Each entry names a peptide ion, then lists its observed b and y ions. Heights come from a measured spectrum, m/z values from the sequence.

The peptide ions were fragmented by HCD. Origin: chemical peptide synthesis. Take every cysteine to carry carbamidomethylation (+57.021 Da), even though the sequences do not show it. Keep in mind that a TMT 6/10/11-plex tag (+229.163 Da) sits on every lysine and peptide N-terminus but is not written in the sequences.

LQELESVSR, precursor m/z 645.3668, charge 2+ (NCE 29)
(175.119, 500) <y1>
(262.151, 50) <y2>
(343.254, 659) <b1>
(448.251, 779) <y4>
(471.313, 270) <b2>
(577.294, 110) <y5>
(600.355, 519) <b3>
(690.378, 549) <y6>
(713.440, 270) <b4>
(819.421, 250) <y7>
(842.482, 999) <b5>
(929.514, 470) <b6>
(947.479, 679) <y8>
(1028.583, 330) <b7>
(1115.615, 420) <b8>

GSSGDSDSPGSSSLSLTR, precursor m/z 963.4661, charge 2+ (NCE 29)
(175.119, 130) <y1>
(276.167, 20) <y2>
(287.192, 50) <b1>
(374.224, 70) <b2>
(389.251, 20) <y3>
(461.256, 50) <b3>
(476.283, 50) <y4>
(518.277, 30) <b4>
(589.367, 20) <y5>
(633.304, 559) <b5>
(676.399, 30) <y6>
(720.336, 40) <b6>
(763.431, 30) <y7>
(835.363, 969) <b7>
(850.463, 30) <y8>
(907.484, 30) <y9>
(922.395, 290) <b8>
(1004.537, 240) <y10>
(1076.469, 30) <b10>
(1091.569, 999) <y11>
(1163.501, 40) <b11>
(1206.596, 40) <y12>
(1250.533, 30) <b12>
(1293.628, 480) <y13>
(1337.565, 40) <b13>
(1408.655, 30) <y14>
(1450.650, 40) <b14>
(1465.677, 50) <y15>
(1537.682, 40) <b15>
(1552.708, 50) <y16>
(1639.741, 40) <y17>
(1650.766, 20) <b16>
(1751.813, 60) <b17>

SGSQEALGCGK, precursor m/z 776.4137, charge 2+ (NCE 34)
(317.202, 320) <b1>
(374.224, 120) <b2>
(376.276, 120) <y1>
(433.297, 290) <y2>
(461.256, 160) <b3>
(589.314, 270) <b4>
(593.328, 280) <y3>
(650.349, 999) <y4>
(718.357, 639) <b5>
(763.433, 480) <y5>
(789.394, 699) <b6>
(834.471, 480) <y6>
(902.478, 490) <b7>
(963.513, 230) <y7>
(1091.572, 130) <y8>
(1119.530, 150) <b9>
(1235.625, 200) <y10>

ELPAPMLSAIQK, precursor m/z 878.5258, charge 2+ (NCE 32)
(359.213, 769) <b1>
(376.276, 220) <y1>
(472.297, 999) <b2>
(504.334, 280) <y2>
(558.836, 90) <y8^2>
(569.350, 110) <b3>
(594.355, 10) <y9^2>
(617.418, 140) <y3>
(640.387, 390) <b4>
(642.881, 50) <y10^2>
(688.456, 110) <y4>
(699.423, 70) <y11^2>
(775.488, 190) <y5>
(868.480, 80) <b6>
(888.572, 90) <y6>
(981.564, 60) <b7>
(1019.612, 30) <y7>
(1068.596, 50) <b8>
(1116.665, 380) <y8>
(1139.633, 60) <b9>
(1187.702, 70) <y9>
(1252.717, 70) <b10>
(1284.755, 629) <y10>
(1380.776, 40) <b11>
(1397.839, 90) <y11>

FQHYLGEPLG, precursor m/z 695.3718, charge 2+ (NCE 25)
(189.123, 60) <y2>
(286.176, 999) <y3>
(415.219, 20) <y4>
(459.755, 150) <b5^2>
(488.266, 110) <b6^2>
(505.297, 30) <b2>
(552.787, 699) <b7^2>
(585.324, 30) <y6>
(601.314, 390) <b8^2>
(642.356, 100) <b3>
(657.856, 330) <b9^2>
(805.419, 120) <b4>
(918.503, 190) <b5>
(975.525, 50) <b6>
(1104.568, 639) <b7>

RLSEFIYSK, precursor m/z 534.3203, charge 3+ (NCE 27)
(313.689, 190) <y3^2>
(358.219, 380) <b4^2>
(376.276, 290) <y1>
(431.753, 320) <b5^2>
(463.308, 939) <y2>
(488.295, 979) <b6^2>
(569.827, 609) <b7^2>
(613.343, 160) <b8^2>
(626.371, 999) <y3>
(739.455, 110) <y4>
(862.498, 200) <b5>
(886.524, 140) <y5>
(975.582, 190) <b6>

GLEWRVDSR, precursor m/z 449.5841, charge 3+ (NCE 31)
(175.119, 60) <y1>
(262.151, 879) <y2>
(287.192, 20) <b1>
(377.178, 60) <y3>
(400.276, 110) <b2>
(409.717, 669) <y6^2>
(436.253, 100) <b5^2>
(476.246, 100) <y4>
(485.787, 20) <b6^2>
(529.318, 529) <b3>
(543.301, 999) <b7^2>
(586.817, 60) <b8^2>
(715.398, 30) <b4>

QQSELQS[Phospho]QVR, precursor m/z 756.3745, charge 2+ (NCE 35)
(175.119, 999) <y1>
(274.187, 210) <y2>
(358.229, 849) <b1>
(402.246, 430) <y3>
(486.287, 539) <b2>
(573.319, 200) <b3>
(702.362, 999) <b4>
(815.446, 629) <b5>
(943.505, 370) <b6>

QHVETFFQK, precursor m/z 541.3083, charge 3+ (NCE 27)
(120.081, 150) <imm. F>
(248.147, 120) <b2^2>
(252.671, 60) <y2^2>
(297.682, 220) <b3^2>
(326.205, 210) <y3^2>
(358.229, 40) <b1>
(362.203, 669) <b4^2>
(376.276, 549) <y1>
(399.739, 50) <y4^2>
(412.727, 849) <b5^2>
(450.263, 80) <y5^2>
(486.261, 370) <b6^2>
(495.288, 380) <b2>
(504.334, 999) <y2>
(514.784, 20) <y6^2>
(559.795, 190) <b7^2>
(594.356, 170) <b3>
(623.825, 100) <b8^2>
(651.403, 879) <y3>
(723.399, 180) <b4>
(798.471, 270) <y4>
(824.446, 150) <b5>
(899.519, 260) <y5>
(971.515, 140) <b6>
(1028.561, 120) <y6>
(1118.583, 80) <b7>